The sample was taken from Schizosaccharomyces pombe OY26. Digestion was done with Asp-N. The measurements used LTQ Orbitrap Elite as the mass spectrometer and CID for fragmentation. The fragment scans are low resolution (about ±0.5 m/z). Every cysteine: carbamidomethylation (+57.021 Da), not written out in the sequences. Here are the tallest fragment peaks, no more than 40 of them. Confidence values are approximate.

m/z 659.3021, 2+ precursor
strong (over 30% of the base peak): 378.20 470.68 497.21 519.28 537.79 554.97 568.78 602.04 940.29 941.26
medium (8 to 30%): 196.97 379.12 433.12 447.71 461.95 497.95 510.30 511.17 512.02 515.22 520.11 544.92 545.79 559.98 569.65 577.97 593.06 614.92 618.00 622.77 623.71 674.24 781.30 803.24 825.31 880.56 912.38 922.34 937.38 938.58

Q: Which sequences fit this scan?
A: DGAHGVHEHPVY 0.99

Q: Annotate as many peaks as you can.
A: y3 = 378.20; y3 isotope = 379.12; b9++ = 470.68; y4-H2O = 497.21; y4 = 515.22; b10++ = 519.28; y9++ = 537.79; b11++ = 568.78; y11++ = 602.04; b7 = 674.24; y6 = 781.30; b8 = 803.24; a9 = 912.38; b9-H2O = 922.34; y8 = 937.38; b9 = 940.29; b9 isotope = 941.26

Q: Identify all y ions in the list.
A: y3, y4, y6, y8, y9 and y11.

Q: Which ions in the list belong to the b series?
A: b7, b8, b9, b10 and b11.

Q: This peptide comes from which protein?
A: Zinc-regulated transporter 1 (zrt1, O94639), residues 191 to 202.

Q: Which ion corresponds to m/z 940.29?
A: The signal at m/z 940.29 corresponds to b9, namely the first 9 residues (DGAHGVHEH), charge 1+.